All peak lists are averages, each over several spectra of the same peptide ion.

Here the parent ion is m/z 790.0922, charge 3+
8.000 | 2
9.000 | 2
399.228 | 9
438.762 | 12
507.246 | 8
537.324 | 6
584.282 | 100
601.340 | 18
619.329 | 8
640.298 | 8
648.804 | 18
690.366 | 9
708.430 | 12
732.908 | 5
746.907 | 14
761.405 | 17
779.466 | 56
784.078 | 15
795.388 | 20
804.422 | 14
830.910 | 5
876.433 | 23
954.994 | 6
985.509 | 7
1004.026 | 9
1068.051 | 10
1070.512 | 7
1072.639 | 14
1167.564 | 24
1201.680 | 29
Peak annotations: 619.329 = y(6)+ | 690.366 = y(7)+ +A | 761.405 = y(8)+ +A | 876.433 = y(9)+ +D | 507.246 = y(10)++ +H | 1070.512 = y(11)+ +G | 1167.564 = y(12)+ +P | 584.282 = y(12)++ | 648.804 = y(13)++ +E | 795.388 = y(16)++ +PPV | 830.910 = y(17)++ +A | 985.509 = y(20)++ +PLV | 399.228 = b(3)+ +IER | 708.430 = b(6)+ +PLV | 779.466 = b(7)+ +A | 438.762 = b(8)++ +P | 1072.639 = b(10)+ +PV | 1201.680 = b(11)+ +E | 601.340 = b(11)++ | 746.907 = b(14)++ +PGH | 804.422 = b(15)++ +D | 1004.026 = b(20)++ | 1068.051 = b(21)++ +Q | 640.298 = y(13)-NH3++ | 784.078 = precursor-H2O+++
Putative peptide: IERPLVAPPVEPGHDAATGVQSK (confidence 99%)
Matched intensity: 96%; Backbone bonds with an ion: 14 of 22; Residues the ladder does not order: I1-R3, P4-V6, P9-V10, T18-V20, S22-K23

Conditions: Organism: Zea mays. Fragmentation mode: CID.